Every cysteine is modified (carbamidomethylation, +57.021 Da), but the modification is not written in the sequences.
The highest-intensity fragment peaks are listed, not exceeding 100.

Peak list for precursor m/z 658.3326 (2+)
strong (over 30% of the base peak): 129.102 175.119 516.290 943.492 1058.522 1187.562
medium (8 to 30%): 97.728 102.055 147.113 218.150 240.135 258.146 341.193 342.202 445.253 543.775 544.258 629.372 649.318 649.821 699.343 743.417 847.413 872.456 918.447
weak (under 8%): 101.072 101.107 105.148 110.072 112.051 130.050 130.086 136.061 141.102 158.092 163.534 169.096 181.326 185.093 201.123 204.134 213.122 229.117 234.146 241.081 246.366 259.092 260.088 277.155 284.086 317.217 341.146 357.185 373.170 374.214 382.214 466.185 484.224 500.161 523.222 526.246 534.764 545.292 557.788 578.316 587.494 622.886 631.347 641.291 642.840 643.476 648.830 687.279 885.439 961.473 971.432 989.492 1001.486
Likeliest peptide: KEDAENLAAAQR
Confidence in the match: almost certain, 99%
Monoisotopic mass: 1314.6528 Da
Mass error: -1.6 ppm
Share of listed intensity explained: 45%
From protein: Brefeldin A-inhibited guanine nucleotide-exchange protein 1 (Arfgef1, G3X9K3)
Protein positions: 1640-1651
Residues the ladder does not order: A10-Q11
Peak assignments: 101.072 -> immonium Q, 101.107 -> a1, 102.055 -> immonium E, 158.092 -> y1-17, 175.119 -> y1, 240.135 -> b2-18, 258.146 -> b2, 357.185 -> y3-17, 373.170 -> b3, 374.214 -> y3, 445.253 -> y4, 516.290 -> y5, 629.372 -> y6, 649.318 -> precursor-18(2+), 649.821 -> precursor-17(2+), 743.417 -> y7, 872.456 -> y8, 943.492 -> y9, 1058.522 -> y10, 1187.562 -> y11

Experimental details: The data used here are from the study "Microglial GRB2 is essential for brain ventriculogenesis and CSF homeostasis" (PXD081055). Organism(s): Mus musculus. Recorded for this sample: material: whole brain; genotype: microglia-specific Grb2 knockout (Cx3cr1-Cre Grb2 fl/fl); health: hydrocephalus. Protein digestion was performed with trypsin. Acquired on Q Exactive Plus with HCD.